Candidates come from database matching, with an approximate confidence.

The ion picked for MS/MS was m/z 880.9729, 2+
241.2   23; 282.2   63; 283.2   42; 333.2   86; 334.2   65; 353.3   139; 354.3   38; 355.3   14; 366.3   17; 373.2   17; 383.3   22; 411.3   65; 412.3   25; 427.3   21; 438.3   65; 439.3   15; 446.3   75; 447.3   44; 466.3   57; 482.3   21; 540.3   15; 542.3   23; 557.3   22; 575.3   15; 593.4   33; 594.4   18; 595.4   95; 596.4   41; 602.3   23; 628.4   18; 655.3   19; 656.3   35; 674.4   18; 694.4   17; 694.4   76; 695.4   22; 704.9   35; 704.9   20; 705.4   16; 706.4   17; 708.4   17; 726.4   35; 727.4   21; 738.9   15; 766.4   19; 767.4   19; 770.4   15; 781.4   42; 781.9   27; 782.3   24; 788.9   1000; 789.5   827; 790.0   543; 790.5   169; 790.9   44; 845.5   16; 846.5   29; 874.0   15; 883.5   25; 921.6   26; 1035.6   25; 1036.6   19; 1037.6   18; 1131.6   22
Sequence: ALPAIEMNNITFLWK (firm)
Modified residues: none
Calculated monoisotopic mass: 1759.9331 Da
Precursor mass error: -1.1 ppm
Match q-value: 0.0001
Protein's organism: Saccharomyces cerevisiae
Peak assignments:
y13^2+ 788.9
b4 353.3
b6 595.4
y2 333.2
y5 694.4
y3 446.3
a5 438.3
b3 282.2
b5 466.3
b6 isotope 596.4
b4 isotope 354.3
b7 726.4
y11^2+ 704.9
y4 593.4
y7 921.6
y8 1035.6
y5 isotope 695.4
b7 isotope 727.4
y8 isotope 1036.6

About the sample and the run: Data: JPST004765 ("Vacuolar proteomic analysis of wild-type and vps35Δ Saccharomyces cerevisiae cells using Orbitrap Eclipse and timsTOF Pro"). Material from Saccharomyces cerevisiae was analysed. Enzyme: trypsin. Fragment tolerance: 0.5 m/z.